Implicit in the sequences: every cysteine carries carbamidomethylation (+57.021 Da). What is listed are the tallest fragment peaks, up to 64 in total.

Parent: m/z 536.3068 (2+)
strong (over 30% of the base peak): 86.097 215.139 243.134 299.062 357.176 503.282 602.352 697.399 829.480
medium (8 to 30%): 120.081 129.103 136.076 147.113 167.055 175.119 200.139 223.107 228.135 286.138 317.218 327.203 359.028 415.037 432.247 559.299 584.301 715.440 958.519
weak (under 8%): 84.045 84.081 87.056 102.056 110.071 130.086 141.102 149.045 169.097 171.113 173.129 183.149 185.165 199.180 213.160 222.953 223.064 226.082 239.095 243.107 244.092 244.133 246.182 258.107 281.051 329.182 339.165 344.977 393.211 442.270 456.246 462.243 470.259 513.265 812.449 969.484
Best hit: LENLVADAVK, 99%
Modified residues: none
Chemical formula: C47H82N12O16
Monoisotopic mass: 1070.5972 Da
Precursor error: +1.7 ppm
Cleavages seen: 9 of 9
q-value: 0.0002
Source protein: aldehyde dehydrogenase (NAD(+)) (SMACR_05211, A0A8S8ZTR1)
Location: 402-411
Species: Sordaria macrospora
Peak assignments:
y1 147.113
y2 246.182
y3 317.218
y4 432.247
y5 503.282
y6 602.352
y7 715.440
y8 829.480
y9 958.519
b2 243.134
b3 357.176
b4 470.259
y1-H2O 129.103
y1-NH3 130.086
y8-NH3 812.449
b3-H2O 339.165
a2 215.139
a3 329.182
a4 442.270
int(VA) 171.113
int(LV-CO) 185.165
int(NL-CO) 200.139
int(LV) 213.160
int(EN-H2O) 226.082
int(NL) 228.135
int(EN) 244.092
int(ADA) 258.107
int(VAD) 286.138
int(NLV) 327.203
int(ENLV) 456.246
imm. E-H2O 84.045
imm. K-NH3 84.081
imm. L/I 86.097
imm. N 87.056
imm. E 102.056

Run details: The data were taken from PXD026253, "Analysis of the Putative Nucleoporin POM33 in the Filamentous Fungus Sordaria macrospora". The sample was sourced from Sordaria macrospora. Experimental condition: material: mycelium; medium: biomalt maize medium (BMM), liquid; time: 3 days growth; extract: anti-TagRFP-T pulldown, in-gel tryptic digest. Peptides were produced with trypsin as the protease. The instrument used was Q Exactive HF. These are deconvoluted peaks, so an ion of higher charge, the precursor included, can appear at its 1+ m/z.